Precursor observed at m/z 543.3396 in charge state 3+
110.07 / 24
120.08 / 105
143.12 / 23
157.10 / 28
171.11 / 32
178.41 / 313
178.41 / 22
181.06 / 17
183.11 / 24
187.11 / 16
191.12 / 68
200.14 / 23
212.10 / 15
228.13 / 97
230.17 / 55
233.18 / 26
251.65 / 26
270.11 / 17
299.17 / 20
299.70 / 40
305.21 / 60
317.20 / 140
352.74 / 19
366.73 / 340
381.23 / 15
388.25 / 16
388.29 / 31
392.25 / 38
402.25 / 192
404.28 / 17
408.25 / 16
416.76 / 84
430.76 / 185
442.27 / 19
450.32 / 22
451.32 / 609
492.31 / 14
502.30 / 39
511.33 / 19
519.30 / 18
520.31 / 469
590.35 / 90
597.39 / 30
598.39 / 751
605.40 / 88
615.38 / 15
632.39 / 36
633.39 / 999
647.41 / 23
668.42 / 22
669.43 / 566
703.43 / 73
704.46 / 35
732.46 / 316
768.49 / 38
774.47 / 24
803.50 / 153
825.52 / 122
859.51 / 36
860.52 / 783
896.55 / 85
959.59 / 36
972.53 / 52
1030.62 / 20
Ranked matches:
* (tmtpro)-SQLVAGVAFK(tmtpro): very strong, 99%
Modifications: a TMTpro tag on the N-terminus and a TMTpro tag on K10; Formula: C63[13C]14H128N14[15N]4O19; Precursor mass error: +0.9 ppm; Cleavages seen: 9 of 9; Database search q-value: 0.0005; Species: Homo sapiens; Termini: one end was not made by the enzyme; Stretches of unproven order: none
Peak identities:
m/z 120.08: imm. F
m/z 143.12: int VA-CO
m/z 157.10: int GV
m/z 171.11: int VA
m/z 228.13: int VAG
m/z 299.17: int AGVA
m/z 299.70: y2++
m/z 305.21: whole tag
m/z 392.25: b1+
m/z 451.32: y1+
m/z 492.31: a2+
m/z 502.30: b2-H2O+
m/z 520.31: b2+
m/z 598.39: y2+
m/z 605.40: a3+
m/z 615.38: b3-H2O+
m/z 633.39: b3+
m/z 669.43: y3+
m/z 704.46: a4+
m/z 732.46: b4+
m/z 768.49: y4+
m/z 803.50: b5+
m/z 825.52: y5+
m/z 860.52: b6+
m/z 896.55: y6+
m/z 959.59: b7+
m/z 1030.62: b8+

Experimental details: The sample was obtained from Homo sapiens. Sample details: strain: HCT116; material: cell lysate; extract: soluble fraction after 48-58 °C heat gradient; multiplexed treatments: water control, O-acetyl-ADP-ribose, ADP-ribose, nicotinamide, NAD, AMP (1 mM each). The protein sample was treated with trypsin for digestion. Peptides were fragmented with HCD and the spectra were recorded on Orbitrap Fusion Lumos.